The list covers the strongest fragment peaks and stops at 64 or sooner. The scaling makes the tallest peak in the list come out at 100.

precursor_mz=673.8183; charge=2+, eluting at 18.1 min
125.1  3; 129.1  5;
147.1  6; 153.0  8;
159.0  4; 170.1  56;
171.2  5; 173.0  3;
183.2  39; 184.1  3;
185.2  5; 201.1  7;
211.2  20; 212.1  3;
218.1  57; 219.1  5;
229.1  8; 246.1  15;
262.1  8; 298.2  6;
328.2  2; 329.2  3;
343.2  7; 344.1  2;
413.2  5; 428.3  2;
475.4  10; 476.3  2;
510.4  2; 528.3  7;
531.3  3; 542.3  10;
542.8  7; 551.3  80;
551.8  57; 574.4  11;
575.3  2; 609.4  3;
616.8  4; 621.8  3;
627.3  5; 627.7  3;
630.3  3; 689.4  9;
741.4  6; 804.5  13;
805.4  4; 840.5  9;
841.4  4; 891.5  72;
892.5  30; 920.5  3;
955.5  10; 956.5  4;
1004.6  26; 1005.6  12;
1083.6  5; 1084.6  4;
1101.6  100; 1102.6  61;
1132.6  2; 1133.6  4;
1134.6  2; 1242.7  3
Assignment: NMPLSDDVNVDK (high)
Monoisotopic mass: 1345.6184 Da; Error: +2.7 ppm; Cleavages seen: 10 of 11; Taxon: Nitrosopumilus maritimus; Precursor neutral mass: 1345.622 Da; Residues whose order the peaks leave open: N9-V10
Marked peaks: y1 +K at 147.1, y2 +D at 262.1, y4 +NV at 475.4, y5 +V at 574.4, y6 +D at 689.4, y7 +D at 804.5, y8 +S at 891.5, y9 +L at 1004.6, y10 +P at 1101.6, y10²⁺ at 551.3, y11²⁺ +M at 616.8, b2 +NM at 246.1, b3 +P at 343.2, y1-H2O at 129.1, y10-H2O at 1083.6, y10-H2O²⁺ at 542.3, b2-NH3 at 229.1, a2 at 218.1, a4 at 428.3, a6 at 630.3, y4 isotope at 476.3, y5 isotope at 575.3, y7 isotope at 805.4, y8 isotope at 892.5, y9 isotope at 1005.6, y10 isotope at 1102.6

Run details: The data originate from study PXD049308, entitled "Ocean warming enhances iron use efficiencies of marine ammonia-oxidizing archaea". Biological source: Nitrosopumilus maritimus SCM1. Sample details: strain: SCM1; material: whole cells; medium: trace metal clean medium with 1 mM ammonia. Proteins were subjected to digestion with trypsin. MS instrument: Orbitrap Fusion. Low-resolution MS/MS; allow 0.5 m/z on fragment masses.